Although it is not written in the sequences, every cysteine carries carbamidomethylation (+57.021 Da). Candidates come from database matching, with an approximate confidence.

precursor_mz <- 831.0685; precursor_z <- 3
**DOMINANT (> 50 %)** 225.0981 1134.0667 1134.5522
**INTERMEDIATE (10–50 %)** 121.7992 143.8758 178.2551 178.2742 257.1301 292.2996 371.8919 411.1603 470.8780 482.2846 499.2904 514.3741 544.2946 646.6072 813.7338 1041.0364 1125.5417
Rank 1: SHGELSEERDILSQQQGDHVAR (prob. 0.60) or something else (prob. 0.40)
Measured neutral mass: 2490.184 Da
Peak identities: 482.2846 [y(4)], 1125.5417 [y(10)], 1041.0364 [y(18)(2+)], 1134.0667 [y(20)(2+)], 225.0981 [b(2)], 411.1603 [b(4)]

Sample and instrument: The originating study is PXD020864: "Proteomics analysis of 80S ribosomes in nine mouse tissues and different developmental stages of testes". The sample derives from Mus musculus. Recorded for this sample: material: brain; time: adult; extract: 80S ribosome (monosome) proteins. The peptides result from digestion with trypsin. Instrument: Orbitrap Fusion Lumos, HCD.